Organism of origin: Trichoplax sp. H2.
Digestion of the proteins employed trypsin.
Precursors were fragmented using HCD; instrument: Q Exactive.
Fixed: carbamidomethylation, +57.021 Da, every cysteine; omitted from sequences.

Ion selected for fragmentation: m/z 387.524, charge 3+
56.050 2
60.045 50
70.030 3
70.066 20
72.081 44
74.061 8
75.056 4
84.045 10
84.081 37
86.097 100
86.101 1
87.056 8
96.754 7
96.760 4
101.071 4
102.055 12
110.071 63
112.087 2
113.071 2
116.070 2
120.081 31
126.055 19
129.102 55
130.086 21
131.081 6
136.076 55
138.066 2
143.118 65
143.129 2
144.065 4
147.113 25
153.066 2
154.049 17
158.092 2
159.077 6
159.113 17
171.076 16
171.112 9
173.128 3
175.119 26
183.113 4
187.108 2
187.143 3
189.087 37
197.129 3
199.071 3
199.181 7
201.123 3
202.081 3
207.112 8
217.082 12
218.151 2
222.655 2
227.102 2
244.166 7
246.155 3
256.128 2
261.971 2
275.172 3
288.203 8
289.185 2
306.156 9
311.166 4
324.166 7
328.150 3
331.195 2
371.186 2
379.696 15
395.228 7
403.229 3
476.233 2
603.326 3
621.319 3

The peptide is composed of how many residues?
A total of 10 residues.

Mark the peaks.
y1+ = 147.113; y1++ = 74.061; y3+ = 395.228; y5+ = 621.319; y5++ = 311.166; y6++ = 379.696; b2+ = 217.082; y1-H2O+ = 129.102; y1-NH3+ = 130.086; y6-NH3++ = 371.186; b2-H2O+ = 199.071; a1+ = 60.045; a2+ = 189.087; int SVH-H2O = 306.156; int SVH = 324.166; int PET = 328.150; imm. P = 70.066; imm. V = 72.081; imm. E-H2O = 84.045; imm. K-NH3 = 84.081; imm. E = 102.055; imm. H = 110.071; imm. F = 120.081

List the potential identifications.
SESVHPETFK (good)

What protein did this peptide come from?
RRM domain-containing protein (TRIADDRAFT_6541, B3S8Q0, Trichoplax adhaerens), residues 78 to 87.

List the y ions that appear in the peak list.
y1, y3, y5 and y6.